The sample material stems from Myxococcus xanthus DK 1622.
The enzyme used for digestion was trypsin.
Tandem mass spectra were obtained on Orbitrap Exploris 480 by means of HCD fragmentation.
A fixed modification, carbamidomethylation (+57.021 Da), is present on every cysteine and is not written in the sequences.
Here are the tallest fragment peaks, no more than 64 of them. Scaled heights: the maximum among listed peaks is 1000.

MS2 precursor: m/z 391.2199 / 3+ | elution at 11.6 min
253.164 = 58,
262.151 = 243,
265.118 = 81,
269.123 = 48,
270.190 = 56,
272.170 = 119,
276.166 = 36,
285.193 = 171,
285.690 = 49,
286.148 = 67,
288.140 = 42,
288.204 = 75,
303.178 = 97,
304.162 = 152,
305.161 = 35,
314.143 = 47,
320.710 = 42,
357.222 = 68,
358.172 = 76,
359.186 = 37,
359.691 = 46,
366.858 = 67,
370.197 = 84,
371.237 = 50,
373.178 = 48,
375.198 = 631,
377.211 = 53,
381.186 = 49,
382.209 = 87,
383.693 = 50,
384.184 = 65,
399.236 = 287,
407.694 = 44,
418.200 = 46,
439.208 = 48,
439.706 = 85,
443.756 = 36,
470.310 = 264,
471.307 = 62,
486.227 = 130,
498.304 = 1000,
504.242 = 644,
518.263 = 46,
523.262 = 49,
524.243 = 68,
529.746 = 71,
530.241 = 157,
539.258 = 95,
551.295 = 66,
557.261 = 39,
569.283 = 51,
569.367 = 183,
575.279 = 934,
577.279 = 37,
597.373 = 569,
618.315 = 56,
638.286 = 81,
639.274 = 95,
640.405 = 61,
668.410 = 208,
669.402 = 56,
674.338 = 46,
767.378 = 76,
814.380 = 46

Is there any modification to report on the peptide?
None.

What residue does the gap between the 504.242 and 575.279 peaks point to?
The spacing comes out at 71.037. That corresponds to alanine (A), residue mass 71.037.

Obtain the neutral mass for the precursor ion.
1170.638 Da, where the mass equals 3 times (m/z − 1.00728).

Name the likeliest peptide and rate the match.
IREVVAEAER
ID confidence: 99%

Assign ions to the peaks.
y2: 304.162
y3: 375.198
y4: 504.242
y5: 575.279
y5^2: 288.140
b2: 270.190
b3: 399.236
b4: 498.304
b5: 597.373
b6: 668.410
y2-18: 286.148
y3-17: 358.172
y4-18: 486.227
b2-17: 253.164
b3-17: 382.209
a3: 371.237
a4: 470.310

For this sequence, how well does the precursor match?
Referenced to the computed m/z of 391.2192, the error is +1.9 ppm.